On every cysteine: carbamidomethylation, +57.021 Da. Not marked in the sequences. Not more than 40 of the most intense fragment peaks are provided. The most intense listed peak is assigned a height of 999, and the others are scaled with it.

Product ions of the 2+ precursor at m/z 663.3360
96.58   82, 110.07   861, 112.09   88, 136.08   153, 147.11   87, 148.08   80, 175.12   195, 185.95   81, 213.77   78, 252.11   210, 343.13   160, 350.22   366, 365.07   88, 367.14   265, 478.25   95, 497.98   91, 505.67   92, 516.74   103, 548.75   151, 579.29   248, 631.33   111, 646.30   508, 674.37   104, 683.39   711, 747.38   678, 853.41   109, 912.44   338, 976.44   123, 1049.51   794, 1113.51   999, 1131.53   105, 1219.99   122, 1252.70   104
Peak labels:
y1 175.12
y4 478.25
y9 976.44
y10 1113.51
b3 350.22
b5 579.29
b7 747.38
y10-64 1049.51
y10-17^2+ 548.75
precursor-64^2+ 631.33
internal-HN 252.11
internal-HND 367.14
immonium H 110.07
immonium R-17 112.09
Best candidate: VLHNDPATGVM[+15.9949]R
Chance of being right: 0.99
PTMs: oxidation on M11 | Calculated monoisotopic mass: 1324.6558 Da | Precursor error: +1.3 ppm | Bond coverage: 6 of 11 | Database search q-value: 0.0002 | Order not fixed by the main ion series: V1-L2, N4-D5, P6-A7, G9-M11

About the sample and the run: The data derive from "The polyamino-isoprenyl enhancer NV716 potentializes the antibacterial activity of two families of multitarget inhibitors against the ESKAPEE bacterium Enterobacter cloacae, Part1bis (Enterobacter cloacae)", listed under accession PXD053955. The sample comes from Enterobacter cloacae. The sample: strain: ATCC 23355; material: cell lysate; extract: streptavidin enrichment of click-labelled proteins. Protease for the digest: trypsin. The peptides were measured on Q Exactive Plus. Charge deconvolution was applied to those fragments whose charge was readable.